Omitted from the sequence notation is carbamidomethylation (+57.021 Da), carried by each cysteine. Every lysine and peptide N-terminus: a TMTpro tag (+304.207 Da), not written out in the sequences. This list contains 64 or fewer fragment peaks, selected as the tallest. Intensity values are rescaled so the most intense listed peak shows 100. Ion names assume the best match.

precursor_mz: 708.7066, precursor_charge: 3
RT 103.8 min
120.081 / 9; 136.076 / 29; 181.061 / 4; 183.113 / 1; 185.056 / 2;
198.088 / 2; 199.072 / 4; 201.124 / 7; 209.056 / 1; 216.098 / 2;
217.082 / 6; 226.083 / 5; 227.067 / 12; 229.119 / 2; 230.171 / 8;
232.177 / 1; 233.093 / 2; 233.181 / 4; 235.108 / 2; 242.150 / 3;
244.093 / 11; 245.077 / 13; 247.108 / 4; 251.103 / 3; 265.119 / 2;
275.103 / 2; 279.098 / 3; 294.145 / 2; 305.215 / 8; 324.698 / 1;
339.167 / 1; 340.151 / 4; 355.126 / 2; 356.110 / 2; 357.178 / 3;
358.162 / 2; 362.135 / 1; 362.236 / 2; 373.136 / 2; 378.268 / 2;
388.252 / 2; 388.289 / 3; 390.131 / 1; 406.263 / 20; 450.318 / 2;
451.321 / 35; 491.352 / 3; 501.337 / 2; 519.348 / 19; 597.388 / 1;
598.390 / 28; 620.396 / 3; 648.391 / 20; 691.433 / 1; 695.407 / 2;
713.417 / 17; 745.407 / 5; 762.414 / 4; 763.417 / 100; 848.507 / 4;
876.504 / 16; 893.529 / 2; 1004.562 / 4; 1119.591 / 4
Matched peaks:
ion	m/z
y(1) +K	451.321
y(2) +F	598.390
y(3) +D	713.417
b(1) +T	406.263
b(2) +L	519.348
b(3) +E	648.391
b(4) +D	763.417
b(5) +L	876.504
b(6) +Q	1004.562
b(7) +D	1119.591
y(3)-H2O	695.407
b(2)-H2O	501.337
b(4)-H2O	745.407
a(1)	378.268
a(2)	491.352
a(3)	620.396
a(5)	848.507
internal DL-CO	201.124
internal QD-CO	216.098
internal ED-CO	217.082
internal ED-H2O	227.067
internal DL	229.119
internal LQ	242.150
internal QD	244.093
internal ED	245.077
internal YD-CO	251.103
internal YD	279.098
internal LED-H2O	340.151
internal QDE-H2O	355.126
internal DLQ	357.178
internal LED	358.162
internal QDE	373.136
imm. F	120.081
imm. Y	136.076
cleaved tag	305.215
Suggested sequence: TLEDLQDEYDFK (confidence 99%)
Mods: only the fixed ones; Elemental formula: C83[13C]14H148N16[15N]4O32; Mass error: +2.8 ppm; Intensity explained: 85%; Cleavages seen: 10 of 11; Observed mass: 2123.098 Da; Residues the ladder does not order: E8-Y9

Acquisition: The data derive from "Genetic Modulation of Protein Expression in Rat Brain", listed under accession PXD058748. Source organism: Rattus norvegicus. Sample conditions: material: whole brain. Enzymatic digestion was performed using trypsin. Mass spectrometer Orbitrap Fusion, fragmentation HCD.